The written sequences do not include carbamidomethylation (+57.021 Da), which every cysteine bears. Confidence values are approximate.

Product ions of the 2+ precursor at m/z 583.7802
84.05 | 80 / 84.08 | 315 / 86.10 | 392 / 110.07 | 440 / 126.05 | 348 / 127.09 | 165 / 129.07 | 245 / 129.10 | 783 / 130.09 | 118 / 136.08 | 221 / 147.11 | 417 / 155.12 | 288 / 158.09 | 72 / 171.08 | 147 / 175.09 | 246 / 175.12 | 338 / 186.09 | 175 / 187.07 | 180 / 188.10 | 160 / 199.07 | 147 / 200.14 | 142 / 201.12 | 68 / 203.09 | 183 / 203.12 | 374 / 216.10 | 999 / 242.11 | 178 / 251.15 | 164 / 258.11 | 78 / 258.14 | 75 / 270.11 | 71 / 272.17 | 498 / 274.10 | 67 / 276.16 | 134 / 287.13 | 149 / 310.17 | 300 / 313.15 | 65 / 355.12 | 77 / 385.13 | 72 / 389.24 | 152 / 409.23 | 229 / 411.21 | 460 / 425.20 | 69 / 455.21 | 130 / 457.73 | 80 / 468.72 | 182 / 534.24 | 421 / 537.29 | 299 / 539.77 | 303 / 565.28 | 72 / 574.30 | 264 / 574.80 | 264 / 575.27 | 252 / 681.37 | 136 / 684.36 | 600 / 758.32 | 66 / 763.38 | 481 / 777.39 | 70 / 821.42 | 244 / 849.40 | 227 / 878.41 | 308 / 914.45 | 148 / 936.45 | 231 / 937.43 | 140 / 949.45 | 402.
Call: VMDHFQHPR (very high)
Modified residues: none
Elemental formula: C51H75N17O13S
Calculated mass: 1165.5451 Da
Error: +0.6 ppm
Bond coverage: 8 of 8
Precursor neutral mass: 1165.546 Da
Annotation: 175.12 = y(1), 272.17 = y(2), 409.23 = y(3), 537.29 = y(4), 684.36 = y(5), 821.42 = y(6), 411.21 = y(6)++, 936.45 = y(7), 468.72 = y(7)++, 534.24 = y(8)++, 758.32 = b(6), 158.09 = y(1)-NH3, 203.12 = a(2), 575.27 = precursor-NH3++, 84.05 = imm. Q-NH3, 110.07 = imm. H

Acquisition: Digest: trypsin.